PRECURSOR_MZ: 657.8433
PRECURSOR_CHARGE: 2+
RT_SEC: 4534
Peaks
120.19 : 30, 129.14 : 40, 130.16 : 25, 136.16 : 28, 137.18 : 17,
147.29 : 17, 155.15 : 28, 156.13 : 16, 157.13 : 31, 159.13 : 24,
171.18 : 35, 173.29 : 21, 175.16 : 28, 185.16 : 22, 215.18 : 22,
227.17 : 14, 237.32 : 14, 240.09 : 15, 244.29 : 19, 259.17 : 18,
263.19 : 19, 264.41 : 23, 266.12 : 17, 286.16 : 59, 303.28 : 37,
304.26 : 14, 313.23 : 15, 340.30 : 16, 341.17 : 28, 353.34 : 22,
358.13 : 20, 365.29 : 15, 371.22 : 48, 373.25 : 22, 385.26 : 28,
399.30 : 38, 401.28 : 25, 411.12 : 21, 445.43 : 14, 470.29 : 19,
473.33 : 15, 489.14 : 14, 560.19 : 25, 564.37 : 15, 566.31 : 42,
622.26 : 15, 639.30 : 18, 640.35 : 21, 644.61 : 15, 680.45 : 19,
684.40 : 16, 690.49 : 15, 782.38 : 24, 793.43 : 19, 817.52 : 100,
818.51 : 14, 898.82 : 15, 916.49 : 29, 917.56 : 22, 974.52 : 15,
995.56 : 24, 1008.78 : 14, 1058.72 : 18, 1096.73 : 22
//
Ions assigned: 157.13 -> y1-H2O+, 159.13 -> imm(W), 171.18 -> b2+, 175.16 -> y1+, 286.16 -> b3+, 303.28 -> y2+, 371.22 -> a4+, 399.30 -> b4+, 470.29 -> a5+, 560.19 -> y5+, 684.40 -> b6+, 817.52 -> y7+, 818.51 -> y7+ iso1, 916.49 -> y8+
Possible peptides:
* IGDLVWAAADQR (99%)
Error: -0.6 ppm
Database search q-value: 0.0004
Source protein: Pyruvate dehydrogenase E1 component (DR_0257, Q9RXQ2)
Location: 646-657
Precursor neutral mass: 1313.672 Da
Residues whose order the peaks leave open: I1-G2, A8-D10

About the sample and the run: The digestion used trypsin. Fragmentation by HCD. Low-resolution MS/MS; allow 0.5 m/z on fragment masses.